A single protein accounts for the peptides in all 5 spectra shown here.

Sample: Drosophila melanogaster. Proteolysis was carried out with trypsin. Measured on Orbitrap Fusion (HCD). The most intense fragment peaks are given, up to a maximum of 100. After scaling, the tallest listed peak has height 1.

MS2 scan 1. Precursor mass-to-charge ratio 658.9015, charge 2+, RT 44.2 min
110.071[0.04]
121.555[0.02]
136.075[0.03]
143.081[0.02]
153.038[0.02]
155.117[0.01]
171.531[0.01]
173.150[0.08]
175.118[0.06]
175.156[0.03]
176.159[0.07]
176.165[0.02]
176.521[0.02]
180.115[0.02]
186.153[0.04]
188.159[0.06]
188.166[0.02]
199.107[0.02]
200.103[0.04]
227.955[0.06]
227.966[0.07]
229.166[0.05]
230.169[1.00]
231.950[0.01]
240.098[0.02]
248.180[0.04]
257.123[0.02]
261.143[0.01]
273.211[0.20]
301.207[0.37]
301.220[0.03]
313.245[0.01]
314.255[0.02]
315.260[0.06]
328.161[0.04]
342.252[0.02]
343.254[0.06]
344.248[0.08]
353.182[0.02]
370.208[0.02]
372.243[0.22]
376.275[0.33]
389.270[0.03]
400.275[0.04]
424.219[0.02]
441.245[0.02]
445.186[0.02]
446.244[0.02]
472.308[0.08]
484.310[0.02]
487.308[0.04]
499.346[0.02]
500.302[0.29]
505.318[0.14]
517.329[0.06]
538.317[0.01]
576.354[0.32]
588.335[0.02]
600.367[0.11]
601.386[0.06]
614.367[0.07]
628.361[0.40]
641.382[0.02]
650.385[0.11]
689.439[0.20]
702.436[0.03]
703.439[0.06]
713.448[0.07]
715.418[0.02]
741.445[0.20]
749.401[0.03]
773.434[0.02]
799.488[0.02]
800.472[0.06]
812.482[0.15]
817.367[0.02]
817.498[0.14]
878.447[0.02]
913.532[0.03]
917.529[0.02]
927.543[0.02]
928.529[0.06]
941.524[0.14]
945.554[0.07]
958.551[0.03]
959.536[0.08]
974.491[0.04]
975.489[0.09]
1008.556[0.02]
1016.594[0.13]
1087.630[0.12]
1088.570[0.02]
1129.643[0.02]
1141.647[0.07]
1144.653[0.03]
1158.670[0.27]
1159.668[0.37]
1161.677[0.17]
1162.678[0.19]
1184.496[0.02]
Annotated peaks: 200.103 [int(AQ)] | 230.169 [cleaved tag] | 257.123 [int(QQ)] | 273.211 [a1] | 301.207 [b1] | 328.161 [int(AQQ)] | 344.248 [a2] | 370.208 [int(QQL)] | 372.243 [b2] | 376.275 [y1] | 441.245 [int(AQQL)] | 472.308 [a3] | 487.308 [y2-18] | 500.302 [b3] | 505.318 [y2] | 576.354 [y3] | 600.367 [a4] | 628.361 [b4] | 650.385 [precursor-17^2+] | 689.439 [y4] | 713.448 [a5] | 741.445 [b5] | 799.488 [y5-18] | 800.472 [y5-17] | 812.482 [b6] | 817.498 [y5] | 913.532 [a7] | 927.543 [y6-18] | 928.529 [y6-17] | 941.524 [b7] | 945.554 [y6] | 1016.594 [y7]
Candidate: [+229.1629]-AAQQLAEK[+229.1629], probability 99%

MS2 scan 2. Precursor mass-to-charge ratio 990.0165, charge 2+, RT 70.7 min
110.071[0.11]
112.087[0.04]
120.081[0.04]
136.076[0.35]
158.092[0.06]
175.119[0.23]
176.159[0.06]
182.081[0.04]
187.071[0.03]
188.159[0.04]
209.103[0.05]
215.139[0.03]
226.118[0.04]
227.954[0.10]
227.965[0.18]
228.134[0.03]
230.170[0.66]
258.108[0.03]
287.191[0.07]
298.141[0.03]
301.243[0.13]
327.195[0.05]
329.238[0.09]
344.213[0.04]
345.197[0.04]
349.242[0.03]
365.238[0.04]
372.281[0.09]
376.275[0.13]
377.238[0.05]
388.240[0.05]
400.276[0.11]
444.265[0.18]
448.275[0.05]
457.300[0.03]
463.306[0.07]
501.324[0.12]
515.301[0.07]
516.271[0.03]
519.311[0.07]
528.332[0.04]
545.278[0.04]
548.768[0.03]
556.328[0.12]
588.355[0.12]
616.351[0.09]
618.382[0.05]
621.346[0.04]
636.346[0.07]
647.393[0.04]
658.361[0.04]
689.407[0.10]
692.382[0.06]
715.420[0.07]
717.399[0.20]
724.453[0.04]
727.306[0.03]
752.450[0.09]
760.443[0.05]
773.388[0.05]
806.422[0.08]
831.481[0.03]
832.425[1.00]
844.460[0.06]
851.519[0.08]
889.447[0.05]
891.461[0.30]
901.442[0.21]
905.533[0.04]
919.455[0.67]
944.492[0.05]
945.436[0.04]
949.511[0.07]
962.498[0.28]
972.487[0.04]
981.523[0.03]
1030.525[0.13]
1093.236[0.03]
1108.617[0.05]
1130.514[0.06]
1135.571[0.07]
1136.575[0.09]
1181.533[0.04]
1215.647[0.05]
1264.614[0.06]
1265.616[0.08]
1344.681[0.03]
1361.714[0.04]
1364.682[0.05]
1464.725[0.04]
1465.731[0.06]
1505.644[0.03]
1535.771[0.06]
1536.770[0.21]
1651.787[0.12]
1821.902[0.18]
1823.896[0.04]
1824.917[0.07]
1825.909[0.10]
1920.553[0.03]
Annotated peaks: 112.087 [imm(R-17)] | 136.076 [imm(Y)] | 158.092 [y1-17] | 175.119 [y1] | 230.170 [cleaved tag] | 301.243 [a1] | 329.238 [b1] | 444.265 [b2] | 515.301 [b3] | 588.355 [a4] | 616.351 [b4] | 636.346 [y5] | 715.420 [b5] | 844.460 [b6] | 949.511 [y8] | 1030.525 [b8] | 1135.571 [y10] | 1136.575 [y10 13C] | 1264.614 [y11] | 1265.616 [y11 13C] | 1464.725 [y13] | 1465.731 [y13 13C] | 1535.771 [y14]
Candidate: [+229.1629]-VDATVEGELAEQYAVR, probability 99%

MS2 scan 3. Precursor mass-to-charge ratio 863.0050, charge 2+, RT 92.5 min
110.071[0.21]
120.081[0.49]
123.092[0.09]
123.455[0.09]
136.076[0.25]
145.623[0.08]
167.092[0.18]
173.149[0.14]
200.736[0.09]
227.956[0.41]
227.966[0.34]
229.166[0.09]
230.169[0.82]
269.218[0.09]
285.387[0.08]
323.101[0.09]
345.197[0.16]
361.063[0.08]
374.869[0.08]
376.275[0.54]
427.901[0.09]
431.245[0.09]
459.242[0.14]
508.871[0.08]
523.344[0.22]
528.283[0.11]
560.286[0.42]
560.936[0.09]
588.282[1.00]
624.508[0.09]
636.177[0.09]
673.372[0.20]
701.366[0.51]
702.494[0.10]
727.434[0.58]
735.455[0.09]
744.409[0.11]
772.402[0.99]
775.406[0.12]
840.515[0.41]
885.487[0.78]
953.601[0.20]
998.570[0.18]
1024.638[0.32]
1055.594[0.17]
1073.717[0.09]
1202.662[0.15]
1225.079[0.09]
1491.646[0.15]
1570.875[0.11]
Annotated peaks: 120.081 [imm(F)] | 230.169 [cleaved tag] | 345.197 [b1] | 376.275 [y1] | 431.245 [a2] | 459.242 [b2] | 523.344 [y2] | 560.286 [a3] | 588.282 [b3] | 673.372 [a4] | 701.366 [b4] | 727.434 [y4] | 744.409 [a5] | 772.402 [b5] | 840.515 [y5] | 885.487 [b6] | 953.601 [y6] | 998.570 [b7] | 1024.638 [y7] | 1055.594 [b8] | 1202.662 [b9]
Candidate: [+229.1629]-DNEIAIIGFFK[+229.1629], probability 99%

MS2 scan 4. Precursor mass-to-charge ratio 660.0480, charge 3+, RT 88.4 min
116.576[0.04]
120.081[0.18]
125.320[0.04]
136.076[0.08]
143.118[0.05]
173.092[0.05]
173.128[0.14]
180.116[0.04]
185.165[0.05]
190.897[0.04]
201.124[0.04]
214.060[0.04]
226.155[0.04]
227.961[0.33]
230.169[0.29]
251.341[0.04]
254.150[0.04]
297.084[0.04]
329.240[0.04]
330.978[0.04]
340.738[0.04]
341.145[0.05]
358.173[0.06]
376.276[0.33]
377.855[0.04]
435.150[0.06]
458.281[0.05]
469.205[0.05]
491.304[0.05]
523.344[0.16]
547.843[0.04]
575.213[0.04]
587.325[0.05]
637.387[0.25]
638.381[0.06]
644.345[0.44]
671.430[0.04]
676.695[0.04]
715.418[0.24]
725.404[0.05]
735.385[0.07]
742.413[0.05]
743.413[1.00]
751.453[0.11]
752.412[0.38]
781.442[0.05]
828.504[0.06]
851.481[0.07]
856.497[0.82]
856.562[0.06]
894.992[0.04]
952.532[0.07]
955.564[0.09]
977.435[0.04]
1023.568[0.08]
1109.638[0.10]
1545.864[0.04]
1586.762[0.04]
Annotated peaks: 120.081 [imm(F)] | 173.092 [int(AT)] | 173.128 [int(TV-28)] | 201.124 [int(TV)] | 230.169 [cleaved tag] | 329.240 [b1] | 376.276 [y1] | 458.281 [b2] | 523.344 [y2] | 587.325 [b3] | 637.387 [y3] | 644.345 [b4] | 715.418 [a5] | 725.404 [b5-18] | 735.385 [y4-17] | 743.413 [b5] | 752.412 [y4] | 828.504 [a6] | 851.481 [y5] | 856.497 [b6] | 952.532 [y6] | 955.564 [b7] | 1023.568 [y7] | 1109.638 [b9-18]
Candidate: [+229.1629]-VEEGVLVATVDNFK[+229.1629], probability 99%

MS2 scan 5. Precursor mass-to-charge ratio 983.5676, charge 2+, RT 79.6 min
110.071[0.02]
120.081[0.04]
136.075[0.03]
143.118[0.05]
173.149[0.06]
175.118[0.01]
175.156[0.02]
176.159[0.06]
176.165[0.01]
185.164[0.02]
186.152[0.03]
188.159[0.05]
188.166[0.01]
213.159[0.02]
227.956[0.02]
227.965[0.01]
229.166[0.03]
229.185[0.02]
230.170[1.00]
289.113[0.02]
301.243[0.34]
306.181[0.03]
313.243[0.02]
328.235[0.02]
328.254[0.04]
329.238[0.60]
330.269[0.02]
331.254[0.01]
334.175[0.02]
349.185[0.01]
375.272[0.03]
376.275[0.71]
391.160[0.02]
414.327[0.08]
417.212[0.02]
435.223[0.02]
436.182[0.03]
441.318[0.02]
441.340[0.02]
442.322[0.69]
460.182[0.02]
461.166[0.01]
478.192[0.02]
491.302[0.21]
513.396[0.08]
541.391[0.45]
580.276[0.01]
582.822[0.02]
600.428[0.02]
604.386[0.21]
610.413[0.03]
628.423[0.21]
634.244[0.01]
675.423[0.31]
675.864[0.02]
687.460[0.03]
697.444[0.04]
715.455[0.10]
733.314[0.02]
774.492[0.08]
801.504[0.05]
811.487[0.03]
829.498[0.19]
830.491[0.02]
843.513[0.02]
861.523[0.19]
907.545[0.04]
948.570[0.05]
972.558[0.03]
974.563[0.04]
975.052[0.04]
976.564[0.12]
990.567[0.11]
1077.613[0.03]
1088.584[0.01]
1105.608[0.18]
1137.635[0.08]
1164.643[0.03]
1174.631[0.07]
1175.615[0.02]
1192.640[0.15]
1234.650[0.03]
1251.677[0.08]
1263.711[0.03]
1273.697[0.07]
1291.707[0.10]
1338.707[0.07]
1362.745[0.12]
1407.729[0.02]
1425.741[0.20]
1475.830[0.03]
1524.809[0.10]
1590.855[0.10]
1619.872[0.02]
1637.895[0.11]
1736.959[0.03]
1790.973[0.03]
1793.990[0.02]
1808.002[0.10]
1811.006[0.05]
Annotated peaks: 120.081 [imm(F)] | 185.164 [int(LV-28)] | 213.159 [int(LV)] | 230.170 [cleaved tag] | 289.113 [int(SSN)] | 301.243 [a1] | 329.238 [b1] | 376.275 [y1] | 391.160 [int(NFE)] | 414.327 [a2] | 436.182 [int(SSNF)] | 442.322 [b2] | 478.192 [int(SNFE)] | 491.302 [y2] | 513.396 [a3] | 541.391 [b3] | 600.428 [a4] | 604.386 [y3] | 610.413 [b4-18] | 628.423 [b4] | 675.423 [y4] | 687.460 [a5] | 697.444 [b5-18] | 715.455 [b5] | 774.492 [y5] | 801.504 [a6] | 811.487 [b6-18] | 829.498 [b6] | 843.513 [y6-18] | 861.523 [y6] | 948.570 [a7] | 972.558 [y7-18] | 974.563 [precursor-18^2+] | 975.052 [precursor-17^2+] | 976.564 [b7] | 990.567 [y7] | 1077.613 [a8] | 1088.584 [b8-17] | 1105.608 [b8] | 1137.635 [y8] | 1164.643 [a9] | 1174.631 [b9-18] | 1175.615 [b9-17] | 1192.640 [b9] | 1234.650 [y9-17] | 1251.677 [y9] | 1263.711 [a10] | 1273.697 [b10-18] | 1291.707 [b10] | 1338.707 [y10] | 1362.745 [b11] | 1407.729 [y11-18] | 1425.741 [y11] | 1475.830 [b12] | 1524.809 [y12] | 1590.855 [b13] | 1619.872 [y13-18] | 1637.895 [y13]
Candidate: [+229.1629]-VLVSSNFESVALDK[+229.1629], probability 99%

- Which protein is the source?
  Protein disulfide-isomerase (Pdi, P54399).

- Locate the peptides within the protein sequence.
  VEEGVLVATVDNFK (25-38), AAQQLAEK (69-76), VDATVEGELAEQYAVR (85-100), DNEIAIIGFFK (152-162), VLVSSNFESVALDK (371-384).

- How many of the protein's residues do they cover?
  Covered: 63 of 496 residues = 13%.